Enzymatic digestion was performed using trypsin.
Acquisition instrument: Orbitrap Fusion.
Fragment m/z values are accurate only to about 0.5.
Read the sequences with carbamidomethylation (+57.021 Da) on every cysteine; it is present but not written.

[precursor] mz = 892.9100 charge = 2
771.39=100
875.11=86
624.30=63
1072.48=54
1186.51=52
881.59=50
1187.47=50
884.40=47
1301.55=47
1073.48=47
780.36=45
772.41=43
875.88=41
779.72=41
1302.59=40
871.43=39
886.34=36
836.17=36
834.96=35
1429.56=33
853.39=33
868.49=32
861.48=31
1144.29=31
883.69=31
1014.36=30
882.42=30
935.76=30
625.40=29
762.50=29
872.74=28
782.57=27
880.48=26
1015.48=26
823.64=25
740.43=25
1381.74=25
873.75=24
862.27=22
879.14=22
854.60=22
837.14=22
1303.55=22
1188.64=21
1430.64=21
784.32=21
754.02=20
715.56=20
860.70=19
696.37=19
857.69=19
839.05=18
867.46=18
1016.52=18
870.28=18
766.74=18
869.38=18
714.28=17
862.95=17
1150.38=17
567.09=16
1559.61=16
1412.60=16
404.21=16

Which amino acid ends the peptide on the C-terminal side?
It is lysine (K).

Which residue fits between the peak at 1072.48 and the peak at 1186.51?
Gap 114.03: asparagine (N), residue mass 114.04.

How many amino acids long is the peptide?
15 residues.

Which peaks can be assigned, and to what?
m/z 404.21: y4
m/z 624.30: y6
m/z 625.40: y6 M+1
m/z 696.37: b6-17
m/z 715.56: y12^2+
m/z 771.39: y7
m/z 772.41: y7 M+1
m/z 779.72: y13^2+
m/z 883.69: precursor-18^2+
m/z 886.34: y8
m/z 1014.36: b8
m/z 1072.48: y9
m/z 1073.48: y9 M+1
m/z 1186.51: y10
m/z 1301.55: y11
m/z 1302.59: y11 M+1
m/z 1381.74: b11
m/z 1412.60: y12-17
m/z 1429.56: y12
m/z 1430.64: y12 M+1

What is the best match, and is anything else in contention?
LLEQDNWDFGYDAAK
Reliability: 99%

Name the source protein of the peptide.
Uncharacterized protein (KP509_05G060200, A0A8T2UM10), residues 495 to 509.

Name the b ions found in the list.
b8 and b11.